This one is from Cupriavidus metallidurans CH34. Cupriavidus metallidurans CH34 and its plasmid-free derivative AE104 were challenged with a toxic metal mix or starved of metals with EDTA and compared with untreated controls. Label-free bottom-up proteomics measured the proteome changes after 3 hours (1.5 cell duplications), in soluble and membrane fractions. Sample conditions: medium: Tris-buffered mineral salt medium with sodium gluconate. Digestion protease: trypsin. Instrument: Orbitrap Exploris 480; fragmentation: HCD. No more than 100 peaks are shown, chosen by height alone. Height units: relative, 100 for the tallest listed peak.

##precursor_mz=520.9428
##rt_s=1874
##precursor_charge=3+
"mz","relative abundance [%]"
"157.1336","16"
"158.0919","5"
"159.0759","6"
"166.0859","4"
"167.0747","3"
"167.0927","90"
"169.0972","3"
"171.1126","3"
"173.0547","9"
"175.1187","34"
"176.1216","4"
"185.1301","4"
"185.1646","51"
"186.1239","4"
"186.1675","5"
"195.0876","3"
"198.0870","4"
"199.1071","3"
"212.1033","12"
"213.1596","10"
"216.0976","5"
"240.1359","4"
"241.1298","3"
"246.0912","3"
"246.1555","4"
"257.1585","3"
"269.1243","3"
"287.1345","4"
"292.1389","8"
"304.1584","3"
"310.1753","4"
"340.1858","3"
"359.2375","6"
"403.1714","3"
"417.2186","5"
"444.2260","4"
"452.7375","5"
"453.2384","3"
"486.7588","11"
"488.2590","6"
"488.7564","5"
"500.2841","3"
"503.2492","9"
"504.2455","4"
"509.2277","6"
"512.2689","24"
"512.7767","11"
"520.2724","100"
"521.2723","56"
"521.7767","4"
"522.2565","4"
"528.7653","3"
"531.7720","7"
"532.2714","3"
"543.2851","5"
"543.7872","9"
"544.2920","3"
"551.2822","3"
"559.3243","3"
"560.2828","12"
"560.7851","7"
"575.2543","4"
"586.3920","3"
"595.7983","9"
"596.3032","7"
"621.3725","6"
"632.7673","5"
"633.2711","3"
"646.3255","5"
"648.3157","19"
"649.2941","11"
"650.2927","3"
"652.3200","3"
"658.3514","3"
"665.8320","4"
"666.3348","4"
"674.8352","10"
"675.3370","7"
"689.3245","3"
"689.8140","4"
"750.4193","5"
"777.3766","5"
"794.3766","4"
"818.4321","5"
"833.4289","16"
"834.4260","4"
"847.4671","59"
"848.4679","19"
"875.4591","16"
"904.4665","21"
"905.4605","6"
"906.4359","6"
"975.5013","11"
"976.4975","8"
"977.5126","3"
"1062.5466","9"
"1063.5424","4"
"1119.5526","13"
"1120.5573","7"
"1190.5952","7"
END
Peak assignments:
  175.12 y(1)
  246.16 y(2)
  359.24 y(3)
  648.32 y(5)
  833.43 y(6)
  417.22 y(6)++
  904.47 y(7)
  452.74 y(7)++
  975.50 y(8)
  488.26 y(8)++
  531.77 y(9)++
  1119.55 y(10)
  560.28 y(10)++
  1190.60 y(11)
  595.80 y(11)++
  646.33 y(12)++
  674.84 y(13)++
  213.16 b(2)
  158.09 y(1)-NH3
  444.23 y(7)-NH3++
  551.28 y(10)-H2O++
  665.83 y(13)-H2O++
  528.77 b(11)-NH3++
  185.16 a(2)
  198.09 internal AGS-H2O
  216.10 internal AGS
  287.13 internal GTAG
  176.12 y(1) iso1
  186.17 a(2) iso1
  453.24 y(7)++ iso1
  488.76 y(8)++ iso1
  532.27 y(9)++ iso1
  560.79 y(10)++ iso1
  596.30 y(11)++ iso1
  666.33 y(13)-H2O++ iso1
  675.34 y(13)++ iso1
  834.43 y(6) iso1
  976.50 y(8) iso1
  1120.56 y(10) iso1
Sequences that fit:
#1 VIGTAGSAAK(cam)C(cam)EIAR - 0.90
Elemental formula: C64H113N21O22S
Error: -1.5 ppm
Share of listed intensity explained: 35%
Backbone bonds with an ion: 12 of 14
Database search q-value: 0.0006
Source protein: Quinone oxidoreductase, NADPH-dependent (qor, Q1LRZ3)
Position in protein: 170-184
Protein's organism: Cupriavidus metallidurans